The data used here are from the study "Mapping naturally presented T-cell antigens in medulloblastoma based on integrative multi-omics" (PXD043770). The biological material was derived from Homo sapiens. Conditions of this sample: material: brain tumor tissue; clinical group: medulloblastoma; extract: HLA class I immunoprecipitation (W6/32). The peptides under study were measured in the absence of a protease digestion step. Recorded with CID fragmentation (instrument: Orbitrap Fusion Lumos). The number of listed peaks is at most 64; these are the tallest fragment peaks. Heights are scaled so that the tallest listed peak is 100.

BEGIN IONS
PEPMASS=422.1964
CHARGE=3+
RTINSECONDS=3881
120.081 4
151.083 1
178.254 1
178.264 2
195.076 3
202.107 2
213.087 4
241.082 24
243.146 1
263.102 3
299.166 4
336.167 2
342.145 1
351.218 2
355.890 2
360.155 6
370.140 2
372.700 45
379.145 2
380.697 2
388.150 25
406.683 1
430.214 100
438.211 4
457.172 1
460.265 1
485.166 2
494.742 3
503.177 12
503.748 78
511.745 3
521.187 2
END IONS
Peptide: EEFDFHVRW (99%)
Modified residues: none | Formula: C60H77N15O16 | Precursor mass error: +0.1 ppm | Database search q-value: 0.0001 | Protein match: General vesicular transport factor p115 (USO1, O60763) | Position in protein: 132-140 | Species: Homo sapiens | Observed mass: 1263.567 Da | Order taken from the database: V7-W9
Fragment annotation:
m/z 120.08: Imm-F
m/z 241.08: b2-H2O
m/z 263.10: internal FD
m/z 299.17: y4++
m/z 336.17: y7+++
m/z 372.70: y5++
m/z 388.15: b3-H2O
m/z 430.21: y6++
m/z 460.27: y3
m/z 494.74: y7-H2O++
m/z 503.18: b4-H2O
m/z 503.75: y7++
m/z 521.19: b4